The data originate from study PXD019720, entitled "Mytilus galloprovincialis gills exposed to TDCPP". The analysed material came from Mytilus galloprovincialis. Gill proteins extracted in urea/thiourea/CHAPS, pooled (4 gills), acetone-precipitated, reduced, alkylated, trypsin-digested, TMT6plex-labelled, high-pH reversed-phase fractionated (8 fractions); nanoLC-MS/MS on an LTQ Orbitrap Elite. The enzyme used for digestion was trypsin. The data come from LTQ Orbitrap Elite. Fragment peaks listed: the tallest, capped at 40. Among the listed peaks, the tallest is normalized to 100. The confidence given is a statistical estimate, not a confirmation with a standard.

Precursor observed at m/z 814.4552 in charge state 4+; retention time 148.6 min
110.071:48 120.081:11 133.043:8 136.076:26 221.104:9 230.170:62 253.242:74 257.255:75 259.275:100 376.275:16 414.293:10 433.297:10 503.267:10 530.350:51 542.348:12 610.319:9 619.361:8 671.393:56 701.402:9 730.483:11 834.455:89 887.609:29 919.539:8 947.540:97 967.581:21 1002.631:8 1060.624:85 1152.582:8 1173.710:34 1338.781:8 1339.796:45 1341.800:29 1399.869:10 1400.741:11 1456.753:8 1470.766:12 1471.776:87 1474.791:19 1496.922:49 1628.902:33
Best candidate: [TMT6plex]-ALQEYILIC[Carbamidomethyl]C[Carbamidomethyl]QHPGGGLIDK[TMT6plex]PGK[TMT6plex] (confidence 99%)
Modified residues: a TMT 6/10/11-plex tag on the N-terminus, carbamidomethylation on C9, carbamidomethylation on C10, a TMT 6/10/11-plex tag on K20 and a TMT 6/10/11-plex tag on K23
Formula: C137[13C]12H243N34[15N]3O39S2
Theoretical neutral mass: 3253.7924 Da
Error: -0.2 ppm
Share of listed intensity explained: 54%
From protein: Protein farnesyltransferase subunit beta (MGAL_10B024432, A0A8B6CJ53)
Residues: 323-345
Peak annotations: y1 (376.275), y2 (433.297), y3 (530.350), y4 (887.609), y5 (1002.631), y10 (1399.869), y11 (1496.922), b2 (414.293), b3 (542.348), b4 (671.393), b5 (834.455), b6 (947.540), b7 (1060.624), b8 (1173.710), a6 (919.539), immonium H (110.071), immonium C(cam) (133.043), immonium Y (136.076), cleaved tag (230.170)